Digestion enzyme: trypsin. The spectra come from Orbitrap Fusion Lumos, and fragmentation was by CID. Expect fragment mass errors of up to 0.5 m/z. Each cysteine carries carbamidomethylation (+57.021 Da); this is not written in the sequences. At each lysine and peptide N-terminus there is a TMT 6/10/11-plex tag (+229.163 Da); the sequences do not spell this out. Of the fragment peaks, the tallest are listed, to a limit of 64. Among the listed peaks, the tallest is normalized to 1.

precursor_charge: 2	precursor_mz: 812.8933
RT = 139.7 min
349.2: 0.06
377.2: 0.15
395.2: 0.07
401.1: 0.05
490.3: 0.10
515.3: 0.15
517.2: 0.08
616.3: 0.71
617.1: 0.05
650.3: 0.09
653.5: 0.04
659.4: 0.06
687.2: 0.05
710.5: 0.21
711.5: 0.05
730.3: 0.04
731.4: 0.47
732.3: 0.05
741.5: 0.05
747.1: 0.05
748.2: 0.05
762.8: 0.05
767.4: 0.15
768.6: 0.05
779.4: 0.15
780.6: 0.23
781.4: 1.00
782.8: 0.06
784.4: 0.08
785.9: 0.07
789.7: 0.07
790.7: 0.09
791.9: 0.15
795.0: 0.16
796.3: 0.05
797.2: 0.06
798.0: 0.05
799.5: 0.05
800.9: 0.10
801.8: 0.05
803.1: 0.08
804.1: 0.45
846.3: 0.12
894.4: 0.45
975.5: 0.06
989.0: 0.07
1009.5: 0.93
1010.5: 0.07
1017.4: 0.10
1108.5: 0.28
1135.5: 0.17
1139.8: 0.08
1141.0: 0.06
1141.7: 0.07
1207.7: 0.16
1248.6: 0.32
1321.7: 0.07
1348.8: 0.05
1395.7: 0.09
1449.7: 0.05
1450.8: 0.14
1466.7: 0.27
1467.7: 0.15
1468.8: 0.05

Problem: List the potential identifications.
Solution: FLCEDDVVNER
ID confidence: near certain, 99%
Runners-up: -

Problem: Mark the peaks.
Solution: 1009.5 b6; 616.3 y5; 731.4 y6; 804.1 parent-H2O^2+; 894.4 b5; 1248.6 y10; 1108.5 b7; 1135.5 y9; 1207.7 b8; 779.4 b4; 377.2 b1; 1450.8 b10; 846.3 y7; 490.3 b2; 650.3 b3; 517.2 y4; 1010.5 b6 13C; 1321.7 b9; 349.2 a1; 975.5 y8; 732.3 y6 13C; 401.1 y3-NH3; 617.1 y5 13C

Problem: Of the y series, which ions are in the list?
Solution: y4, y5, y6, y7, y8, y9 and y10.